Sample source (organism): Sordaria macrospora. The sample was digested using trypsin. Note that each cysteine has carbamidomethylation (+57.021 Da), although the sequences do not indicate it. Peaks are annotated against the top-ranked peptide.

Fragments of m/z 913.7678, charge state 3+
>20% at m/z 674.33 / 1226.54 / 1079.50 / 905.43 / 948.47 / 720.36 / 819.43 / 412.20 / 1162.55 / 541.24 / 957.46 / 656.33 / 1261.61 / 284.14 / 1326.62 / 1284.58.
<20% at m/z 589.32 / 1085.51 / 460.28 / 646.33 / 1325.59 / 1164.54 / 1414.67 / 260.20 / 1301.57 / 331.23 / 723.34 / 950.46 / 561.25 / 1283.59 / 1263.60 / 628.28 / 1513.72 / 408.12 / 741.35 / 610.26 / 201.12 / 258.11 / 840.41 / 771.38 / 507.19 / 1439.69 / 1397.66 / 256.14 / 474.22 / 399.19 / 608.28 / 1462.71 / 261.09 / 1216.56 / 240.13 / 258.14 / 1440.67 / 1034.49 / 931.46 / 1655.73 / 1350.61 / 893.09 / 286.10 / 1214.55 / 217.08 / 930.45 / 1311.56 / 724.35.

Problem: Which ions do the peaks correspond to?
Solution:
260.20: y2 +LK
331.23: y3 +A
460.28: y4 +E
589.32: y5 +E
720.36: y6 +M
819.43: y7 +V
948.47: y8 +E
1079.50: y9 +M
1226.54: y10 +M[Oxidation]
1325.59: y11 +V
258.14: b2 +KE
474.22: b4 +SE
561.25: b5 +S
674.33: b6 +L
771.38: b7 +P
957.46: b8 +W
1085.51: b9 +Q
1214.55: b10 +E
1301.57: b11 +S
1414.67: b12 +L
1513.72: b13 +V
930.45: y8-H2O
931.46: y8-NH3
1261.61: y11-CH4SO
240.13: b2-H2O
656.33: b6-H2O
1283.59: b11-H2O
1284.58: b11-NH3
1397.66: b12-NH3
646.33: a6
201.12: internal SL
217.08: internal ES
256.14: internal PW-CO
258.11: internal QE
261.09: internal ME
284.14: internal PW
408.12: internal M[Oxidation]ME
412.20: internal PWQ
507.19: internal VM[Oxidation]ME
541.24: internal PWQE
741.35: internal PWQESL

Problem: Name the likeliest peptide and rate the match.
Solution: KESESLPWQESLVM[Oxidation]MEVMEEALK (prob. 98%)

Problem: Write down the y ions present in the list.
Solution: y2, y3, y4, y5, y6, y7, y8, y9, y10 and y11.

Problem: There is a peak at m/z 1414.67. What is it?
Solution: At m/z 1414.67 the ion is b12, which denotes the first 12 residues (KESESLPWQESL), charge 1+.

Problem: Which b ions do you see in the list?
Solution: b2, b4, b5, b6, b7, b8, b9, b10, b11, b12 and b13.